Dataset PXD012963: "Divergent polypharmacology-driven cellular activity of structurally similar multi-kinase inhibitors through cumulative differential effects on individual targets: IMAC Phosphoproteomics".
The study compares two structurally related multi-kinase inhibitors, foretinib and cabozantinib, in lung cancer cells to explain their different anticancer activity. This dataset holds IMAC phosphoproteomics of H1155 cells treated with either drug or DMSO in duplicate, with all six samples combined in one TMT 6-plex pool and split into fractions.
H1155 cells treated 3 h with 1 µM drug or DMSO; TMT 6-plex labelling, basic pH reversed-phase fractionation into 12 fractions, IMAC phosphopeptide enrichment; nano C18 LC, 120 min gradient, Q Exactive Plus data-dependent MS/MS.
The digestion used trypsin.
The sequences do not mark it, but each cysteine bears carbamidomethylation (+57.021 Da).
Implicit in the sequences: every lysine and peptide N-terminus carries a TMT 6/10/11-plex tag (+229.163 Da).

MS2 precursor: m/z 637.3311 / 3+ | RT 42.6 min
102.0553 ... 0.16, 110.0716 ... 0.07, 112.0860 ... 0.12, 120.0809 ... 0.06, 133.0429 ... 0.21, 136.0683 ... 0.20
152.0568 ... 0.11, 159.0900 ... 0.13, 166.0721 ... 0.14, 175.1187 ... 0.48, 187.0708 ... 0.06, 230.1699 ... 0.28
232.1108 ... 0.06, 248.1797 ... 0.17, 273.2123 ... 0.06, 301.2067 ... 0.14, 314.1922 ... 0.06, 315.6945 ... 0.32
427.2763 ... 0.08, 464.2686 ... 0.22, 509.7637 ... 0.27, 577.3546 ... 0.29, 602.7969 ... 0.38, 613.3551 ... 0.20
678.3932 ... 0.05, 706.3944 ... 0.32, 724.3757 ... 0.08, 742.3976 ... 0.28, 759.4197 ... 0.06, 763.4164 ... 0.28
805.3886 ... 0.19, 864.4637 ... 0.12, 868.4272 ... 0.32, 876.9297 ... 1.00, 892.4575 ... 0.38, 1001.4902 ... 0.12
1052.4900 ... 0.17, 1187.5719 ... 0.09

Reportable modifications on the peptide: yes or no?
No, nothing to report.

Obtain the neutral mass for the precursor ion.
With 1.00728 as the proton mass, (m/z − 1.00728) × 3 = 1908.971 Da.

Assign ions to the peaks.
y_1 +R at 175.12 | y_4^2+ +WLR at 315.69 | y_5 +E at 759.42 | y_7^2+ +CV at 509.76 | y_9^2+ +GE at 602.80 | y_12^2+ +YLE at 805.39 | b_1 +A at 301.21 | b_2 +Y at 464.27 | b_3 +L at 577.35 | b_4 +E at 706.39 | b_5 +G at 763.42 | b_6 +E at 892.46 | b_7 +C at 1052.49 | b_12^2+ at 868.43 | y_2-NH3 at 314.19 | y_3-NH3 at 427.28 | y_4-NH3 at 613.36 | y_5-NH3 at 742.40 | y_7-NH3 at 1001.49 | a_1 at 273.21 | a_6 at 864.46 | internal EG at 187.07 | imm. E at 102.06 | imm. R-NH3 at 112.09 | imm. C(cam) at 133.04 | imm. W at 159.09 | tag ion at 230.17

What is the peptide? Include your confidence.
AYLEGECVEWLRR
How sure: secure

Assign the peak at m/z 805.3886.
Identity of m/z 805.3886: y_12^2+ - the last 12 residues (YLEGECVEWLRR), charge 2+.